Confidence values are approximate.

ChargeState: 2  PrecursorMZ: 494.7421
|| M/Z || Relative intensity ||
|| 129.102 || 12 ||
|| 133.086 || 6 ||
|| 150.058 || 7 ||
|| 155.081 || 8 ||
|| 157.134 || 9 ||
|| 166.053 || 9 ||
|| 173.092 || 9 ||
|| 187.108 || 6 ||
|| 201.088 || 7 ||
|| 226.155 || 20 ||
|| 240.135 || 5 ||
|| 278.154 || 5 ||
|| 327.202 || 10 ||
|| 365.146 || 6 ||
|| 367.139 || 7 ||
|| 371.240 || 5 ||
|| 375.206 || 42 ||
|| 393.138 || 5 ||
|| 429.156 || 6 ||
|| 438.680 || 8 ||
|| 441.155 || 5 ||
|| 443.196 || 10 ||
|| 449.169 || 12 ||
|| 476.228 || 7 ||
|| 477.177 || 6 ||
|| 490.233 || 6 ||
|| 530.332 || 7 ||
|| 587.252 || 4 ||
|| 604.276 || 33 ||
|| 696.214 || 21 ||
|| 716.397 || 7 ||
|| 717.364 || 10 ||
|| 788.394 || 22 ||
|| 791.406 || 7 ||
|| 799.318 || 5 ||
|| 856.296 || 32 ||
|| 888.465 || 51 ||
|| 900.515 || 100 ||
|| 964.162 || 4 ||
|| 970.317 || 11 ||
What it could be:
1) EAALNDPKM 0.99
Mods: none | Monoisotopic mass: 987.4695 Da | Precursor mass error: +0.1 ppm | Backbone bonds with an ion: 7 of 8 | Protein match: Cullin-1 (CUL1, Q13616) | Location: 357-365 | Taxon: Homo sapiens | Neutral mass: 987.470 Da
Peak labels: 150.058 y1, 173.092 a2, 201.088 b2, 278.154 y2, 375.206 y3, 490.233 y4, 587.252 y5-NH3, 604.276 y5, 717.364 y6, 788.394 y7

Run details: Source organism: Homo sapiens. Sample conditions: material: primary tumor tissue (rectum); clinical group: rectum adenocarcinoma; extract: HLA class I peptides (W6/32 immunoprecipitation). These are peptides measured without any protease digest. Instrument = Orbitrap Ascend.